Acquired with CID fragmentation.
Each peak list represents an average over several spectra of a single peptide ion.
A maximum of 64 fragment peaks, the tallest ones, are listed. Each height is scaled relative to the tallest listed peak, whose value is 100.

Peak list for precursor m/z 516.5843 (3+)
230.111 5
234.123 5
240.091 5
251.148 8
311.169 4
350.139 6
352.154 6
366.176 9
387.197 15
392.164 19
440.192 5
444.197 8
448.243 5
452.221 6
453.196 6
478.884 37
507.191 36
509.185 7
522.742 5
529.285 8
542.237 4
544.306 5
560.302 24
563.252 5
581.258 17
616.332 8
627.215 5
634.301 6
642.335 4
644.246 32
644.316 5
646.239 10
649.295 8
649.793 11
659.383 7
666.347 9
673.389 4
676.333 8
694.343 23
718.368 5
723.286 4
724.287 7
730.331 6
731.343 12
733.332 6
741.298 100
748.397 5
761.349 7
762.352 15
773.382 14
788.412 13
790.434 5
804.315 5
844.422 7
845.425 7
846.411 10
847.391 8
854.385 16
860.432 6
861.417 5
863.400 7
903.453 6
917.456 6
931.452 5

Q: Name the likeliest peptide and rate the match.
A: IHDVTQLPHN[Deamidated]GC[Carbamidomethyl]R
Estimated probability: 0.99

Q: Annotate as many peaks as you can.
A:
* 741.298 = y6+
* 478.884 = y12+++
* 507.191 = y4+
* 644.246 = y5+
* 694.343 = b6+
* 392.164 = y3+
* 854.385 = y7+
* 649.793 = y11++ M+1
* 366.176 = b3+
* 666.347 = a6+
* 676.333 = b6-H2O+
* 649.295 = y11++
* 251.148 = b2+
* 444.197 = internal DVTQ
* 724.287 = y6-NH3+
* 352.154 = internal HDV
* 350.139 = internal PHN[Deamidated]
* 453.196 = internal HDVT
* 230.111 = internal TQ
* 627.215 = y5-NH3+
* 542.237 = y9++